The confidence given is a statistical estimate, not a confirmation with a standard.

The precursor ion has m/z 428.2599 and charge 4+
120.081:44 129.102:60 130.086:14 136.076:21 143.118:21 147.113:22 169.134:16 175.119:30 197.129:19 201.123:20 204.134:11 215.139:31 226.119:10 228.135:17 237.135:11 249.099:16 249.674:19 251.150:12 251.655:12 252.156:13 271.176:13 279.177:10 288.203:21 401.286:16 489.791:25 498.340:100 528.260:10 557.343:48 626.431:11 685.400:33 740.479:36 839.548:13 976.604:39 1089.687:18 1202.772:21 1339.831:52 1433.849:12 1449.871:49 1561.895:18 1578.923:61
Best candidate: LEQHLIHVNKPILR [99%]
Modifications: none
Formula: C78H132N24O19
Mass error: +0.3 ppm
Matched intensity: 49%
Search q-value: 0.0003
From protein: Aspartyl aminopeptidase (NEMVEDRAFT_v1g238321, A7RHL4)
Measured neutral mass: 1709.010 Da
Fragment annotation: y1 (175.119) | a2 (215.139) | internal-HV (237.135) | y4^2+ (249.674) | internal-HL (251.150) | y2-NH3 (271.176) | y2 (288.203) | y3 (401.286) | y4 (498.340) | y5 (626.431) | y6 (740.479) | y7 (839.548) | y8 (976.604) | y9 (1089.687) | y10 (1202.772) | y11 (1339.831) | y13-H2O (1578.923)

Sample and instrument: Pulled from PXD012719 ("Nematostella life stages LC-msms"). The sample comes from Nematostella vectensis. The protease here was trypsin. The spectra were recorded on Q Exactive. Fragment m/z values are singly charged equivalents where a charge could be assigned, and as recorded otherwise.